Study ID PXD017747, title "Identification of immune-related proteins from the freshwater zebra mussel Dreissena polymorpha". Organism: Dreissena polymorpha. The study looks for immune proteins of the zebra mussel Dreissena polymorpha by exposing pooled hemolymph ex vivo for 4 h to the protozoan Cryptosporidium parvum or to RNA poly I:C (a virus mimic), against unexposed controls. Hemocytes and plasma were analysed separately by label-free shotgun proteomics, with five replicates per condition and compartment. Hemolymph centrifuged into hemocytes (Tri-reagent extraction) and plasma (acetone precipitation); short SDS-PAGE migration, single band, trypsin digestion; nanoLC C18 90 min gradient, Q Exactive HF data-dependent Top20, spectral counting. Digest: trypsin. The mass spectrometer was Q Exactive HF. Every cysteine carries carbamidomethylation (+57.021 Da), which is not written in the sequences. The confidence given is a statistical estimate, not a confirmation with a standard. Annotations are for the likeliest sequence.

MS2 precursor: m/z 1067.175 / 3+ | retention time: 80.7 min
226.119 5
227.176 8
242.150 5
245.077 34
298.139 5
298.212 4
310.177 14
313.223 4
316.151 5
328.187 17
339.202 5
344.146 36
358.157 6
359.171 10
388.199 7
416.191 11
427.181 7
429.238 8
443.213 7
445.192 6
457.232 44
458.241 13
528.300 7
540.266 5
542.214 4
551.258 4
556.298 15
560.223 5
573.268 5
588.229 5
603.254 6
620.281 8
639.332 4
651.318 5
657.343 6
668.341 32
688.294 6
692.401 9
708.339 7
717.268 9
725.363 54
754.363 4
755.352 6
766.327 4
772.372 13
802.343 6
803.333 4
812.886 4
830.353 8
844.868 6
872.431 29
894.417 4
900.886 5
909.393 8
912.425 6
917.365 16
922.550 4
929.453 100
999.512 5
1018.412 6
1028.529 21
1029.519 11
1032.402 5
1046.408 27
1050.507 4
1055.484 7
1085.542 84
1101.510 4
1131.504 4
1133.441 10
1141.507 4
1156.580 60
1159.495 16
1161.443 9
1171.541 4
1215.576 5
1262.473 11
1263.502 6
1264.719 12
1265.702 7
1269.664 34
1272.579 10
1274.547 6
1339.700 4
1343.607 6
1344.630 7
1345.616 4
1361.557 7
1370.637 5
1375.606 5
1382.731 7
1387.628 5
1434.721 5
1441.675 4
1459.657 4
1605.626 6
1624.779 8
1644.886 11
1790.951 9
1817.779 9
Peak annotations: 310.177 (y2); 668.341 (y5); 725.363 (y6); 872.431 (y7); 929.453 (y8); 1028.529 (y9); 1085.542 (y10); 1156.580 (y11); 1269.664 (y12); 328.187 (b3); 457.232 (b4); 556.298 (b5); 657.343 (b6); 772.372 (b7); 1101.510 (b10); 1344.630 (b12); 1459.657 (b13); 844.868 (b15^2+); 1817.779 (b16); 909.393 (b16^2+); 651.318 (y5-NH3); 708.339 (y6-NH3); 912.425 (y8-NH3); 639.332 (b6-H2O); 754.363 (b7-H2O); 900.886 (b16-NH3^2+); 429.238 (a4); 528.300 (a5); 227.176 (internal IL); 242.150 (internal LAG); 245.077 (internal DE); 298.139 (internal VTD-H2O); 298.212 (internal ILA); 316.151 (internal VTD); 344.146 (internal VDE); 359.171 (internal PNF); 416.191 (internal FGPN); 443.213 (internal VDEV); 445.192 (internal DEVT); 458.241 (internal PTMK); 573.268 (internal PTMKD); 688.294 (internal PTMKDD)
Peptide: LVDEVTDPTMKDDNDEILAGVGFGPNFYK
ID confidence: 0.99
Modified residues: none
Elemental formula: C142H215N33O49S
Share of listed intensity explained: 65%
Bonds covered: 19 of 28
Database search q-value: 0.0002
Source protein: Dyp-type peroxidase C-terminal domain-containing protein (DPMN_065845, A0A9D4BSD4)
Protein positions: 120-148
Neutral mass: 3198.503 Da